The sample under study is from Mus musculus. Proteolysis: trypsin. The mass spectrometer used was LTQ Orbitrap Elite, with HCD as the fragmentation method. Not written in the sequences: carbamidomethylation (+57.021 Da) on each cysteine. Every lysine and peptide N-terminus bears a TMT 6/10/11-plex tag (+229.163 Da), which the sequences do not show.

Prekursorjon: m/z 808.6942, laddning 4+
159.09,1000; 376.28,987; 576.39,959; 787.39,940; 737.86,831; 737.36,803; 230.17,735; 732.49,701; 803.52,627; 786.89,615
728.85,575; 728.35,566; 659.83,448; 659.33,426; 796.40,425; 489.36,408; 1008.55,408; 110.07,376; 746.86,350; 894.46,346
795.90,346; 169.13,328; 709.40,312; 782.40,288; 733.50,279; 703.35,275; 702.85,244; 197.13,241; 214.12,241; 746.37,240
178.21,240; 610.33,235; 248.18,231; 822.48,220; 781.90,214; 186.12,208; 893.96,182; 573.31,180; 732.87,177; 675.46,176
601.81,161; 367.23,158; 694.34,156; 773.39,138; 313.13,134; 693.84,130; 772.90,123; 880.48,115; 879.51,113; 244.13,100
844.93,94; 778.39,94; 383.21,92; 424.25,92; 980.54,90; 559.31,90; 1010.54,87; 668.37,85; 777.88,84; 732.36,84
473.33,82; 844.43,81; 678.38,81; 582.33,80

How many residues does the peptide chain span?
Residues: 27.

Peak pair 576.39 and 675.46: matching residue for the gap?
Subtraction gives 99.07, which matches the residue mass of valine (V) (99.07).

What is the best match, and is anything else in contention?
HGWVLGEHGDSSVPVWSGVNVAGVSLK
How sure: 0.90

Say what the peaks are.
| m/z | ion |
|---|---|
| 110.07 | imm(H) |
| 159.09 | imm(W) |
| 169.13 | int. VP-CO |
| 186.12 | int. VN-CO |
| 197.13 | int. VP |
| 214.12 | int. VN |
| 230.17 | tag ion |
| 244.13 | int. SGV |
| 367.23 | b1 |
| 376.28 | y1 |
| 383.21 | int. PVW |
| 424.25 | b2 |
| 489.36 | y2 |
| 573.31 | b8^2+ |
| 576.39 | y3 |
| 582.33 | a3 |
| 601.81 | b9^2+ |
| 610.33 | b3 |
| 659.33 | b10^2+ |
| 659.83 | b10^2+ M+1 |
| 675.46 | y4 |
| 693.84 | b11-H2O^2+ |
| 694.34 | b11-H2O^2+ M+1 |
| 702.85 | b11^2+ |
| 703.35 | b11^2+ M+1 |
| 709.40 | b4 |
| 732.49 | y5 |
| 737.36 | b12-H2O^2+ |
| 737.86 | b12-H2O^2+ M+1 |
| 746.37 | b12^2+ |
| 746.86 | b12^2+ M+1 |
| 786.89 | b13-H2O^2+ |
| 787.39 | b13-H2O^2+ M+1 |
| 795.90 | b13^2+ |
| 796.40 | b13^2+ M+1 |
| 803.52 | y6 |
| 822.48 | b5 |
| 844.43 | b14^2+ |
| 879.51 | b6 |
| 893.96 | b15^2+ |
| 894.46 | b15^2+ M+1 |
| 1008.55 | b7 |

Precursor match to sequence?
The error is +7.3 ppm, given a calculated m/z of 808.6883.

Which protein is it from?
L-lactate dehydrogenase A chain (Ldha, P06151), residues 186 to 212.

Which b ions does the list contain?
b1, b2, b3, b4, b5, b6, b7, b8, b9, b10, b11, b12, b13, b14 and b15.

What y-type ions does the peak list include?
y1, y2, y3, y4, y5 and y6.